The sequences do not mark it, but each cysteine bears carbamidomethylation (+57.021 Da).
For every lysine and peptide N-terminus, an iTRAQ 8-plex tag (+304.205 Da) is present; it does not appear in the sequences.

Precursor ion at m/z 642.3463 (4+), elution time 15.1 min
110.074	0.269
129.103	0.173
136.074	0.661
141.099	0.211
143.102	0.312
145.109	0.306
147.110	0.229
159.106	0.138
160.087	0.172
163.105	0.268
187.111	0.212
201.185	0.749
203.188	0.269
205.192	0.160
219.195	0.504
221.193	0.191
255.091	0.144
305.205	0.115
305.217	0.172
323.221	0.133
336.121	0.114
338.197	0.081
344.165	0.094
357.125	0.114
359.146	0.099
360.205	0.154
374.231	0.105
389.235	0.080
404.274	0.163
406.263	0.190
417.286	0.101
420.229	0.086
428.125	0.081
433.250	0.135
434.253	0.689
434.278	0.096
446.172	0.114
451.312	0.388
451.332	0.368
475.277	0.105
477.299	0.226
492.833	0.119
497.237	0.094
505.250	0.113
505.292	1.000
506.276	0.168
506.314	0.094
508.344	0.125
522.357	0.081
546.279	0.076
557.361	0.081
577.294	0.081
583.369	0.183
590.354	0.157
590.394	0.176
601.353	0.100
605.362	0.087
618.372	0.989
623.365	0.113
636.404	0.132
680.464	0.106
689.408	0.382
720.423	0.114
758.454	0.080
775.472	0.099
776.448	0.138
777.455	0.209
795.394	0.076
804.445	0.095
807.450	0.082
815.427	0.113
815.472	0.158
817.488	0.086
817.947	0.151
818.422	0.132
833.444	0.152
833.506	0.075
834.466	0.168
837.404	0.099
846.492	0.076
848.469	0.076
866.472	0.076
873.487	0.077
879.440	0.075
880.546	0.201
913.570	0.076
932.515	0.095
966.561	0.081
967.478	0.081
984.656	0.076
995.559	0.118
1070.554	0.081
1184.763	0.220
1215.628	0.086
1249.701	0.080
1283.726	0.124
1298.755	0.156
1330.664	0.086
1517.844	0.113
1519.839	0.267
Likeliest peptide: EAIASGVDGYDAETKK
Estimated probability: 0.99
Precursor error: -19.2 ppm; Explained intensity: 33%; Measured neutral mass: 2565.356 Da; Order not shown by the fragments: G6-V7, G9-D11, T14-K15
Explained peaks:
ion	m/z
y1	451.31
y3	984.66
y3++	492.83
y4++	557.36
y5	1184.76
y8	1519.84
y9++	817.95
b1	434.25
b2	505.29
b3	618.37
b4	689.41
b5	776.45
b7	932.52
b6-H2O	815.47
a1	406.26
a2	477.30
Imm-Y	136.07

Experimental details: The specimen is from Arachis hypogaea. Sample conditions: run type: fraction series; material: shell; extract: high-pH reversed-phase peptide fraction; itraq channels: mixed treatment conditions. The digest was prepared with trypsin. Data were collected on TripleTOF 5600.